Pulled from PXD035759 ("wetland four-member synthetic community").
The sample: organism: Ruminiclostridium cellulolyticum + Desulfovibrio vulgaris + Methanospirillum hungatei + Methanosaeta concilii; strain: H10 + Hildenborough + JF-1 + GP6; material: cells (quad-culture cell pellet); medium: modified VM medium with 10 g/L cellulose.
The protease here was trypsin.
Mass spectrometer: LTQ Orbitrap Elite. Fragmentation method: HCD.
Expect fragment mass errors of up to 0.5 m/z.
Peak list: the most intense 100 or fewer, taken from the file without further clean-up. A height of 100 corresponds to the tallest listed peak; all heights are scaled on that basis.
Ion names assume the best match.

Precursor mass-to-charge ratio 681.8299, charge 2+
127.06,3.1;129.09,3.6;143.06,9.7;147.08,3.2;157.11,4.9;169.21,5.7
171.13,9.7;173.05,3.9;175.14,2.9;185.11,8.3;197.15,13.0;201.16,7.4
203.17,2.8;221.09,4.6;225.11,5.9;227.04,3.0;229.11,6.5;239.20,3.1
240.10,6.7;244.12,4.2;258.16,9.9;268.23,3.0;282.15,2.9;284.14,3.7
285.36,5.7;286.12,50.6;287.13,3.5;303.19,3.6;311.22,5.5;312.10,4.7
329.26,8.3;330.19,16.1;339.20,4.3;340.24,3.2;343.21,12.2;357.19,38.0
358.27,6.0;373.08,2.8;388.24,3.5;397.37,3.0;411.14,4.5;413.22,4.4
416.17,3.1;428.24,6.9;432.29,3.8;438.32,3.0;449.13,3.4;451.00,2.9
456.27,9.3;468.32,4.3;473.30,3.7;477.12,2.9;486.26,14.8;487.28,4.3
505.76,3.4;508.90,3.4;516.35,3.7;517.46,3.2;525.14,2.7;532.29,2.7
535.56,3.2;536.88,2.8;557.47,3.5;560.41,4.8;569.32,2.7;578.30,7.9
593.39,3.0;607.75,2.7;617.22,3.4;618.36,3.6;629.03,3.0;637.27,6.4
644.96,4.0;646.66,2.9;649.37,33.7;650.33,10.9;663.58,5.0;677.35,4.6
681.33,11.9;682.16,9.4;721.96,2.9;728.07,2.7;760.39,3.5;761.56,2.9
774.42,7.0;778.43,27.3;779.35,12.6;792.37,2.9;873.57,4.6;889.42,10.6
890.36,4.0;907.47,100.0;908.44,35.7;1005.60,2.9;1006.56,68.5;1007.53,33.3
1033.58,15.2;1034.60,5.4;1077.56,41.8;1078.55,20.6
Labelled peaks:
  330.19 y3
  486.26 y4
  649.37 y5
  778.43 y6
  907.47 y7
  1006.56 y8
  1077.56 y9
  173.05 b2
  286.12 b3
  357.19 b4
  456.27 b5
  1033.58 b9
  468.32 y4-H2O
  760.39 y6-H2O
  889.42 y7-H2O
  268.23 b3-H2O
  339.20 b4-H2O
  438.32 b5-H2O
  258.16 a3
  329.26 a4
  428.24 a5
  358.27 b4 iso1
  487.28 y4 iso1
  650.33 y5 iso1
  779.35 y6 iso1
  908.44 y7 iso1
  1007.53 y8 iso1
  1034.60 b9 iso1
  1078.55 y9 iso1
Match: GDIAVEEYRPVD
Reliability: near certain
Close rivals: -
Modified residues: none; Molecular formula: C59H91N15O22; Mass error: -0.8 ppm; Protein: ATP synthase subunit alpha (atpA, B8I577); Position in protein: 122-133; Organism: Ruminiclostridium cellulolyticum; Order not shown by the fragments: G1-D2, P10-D12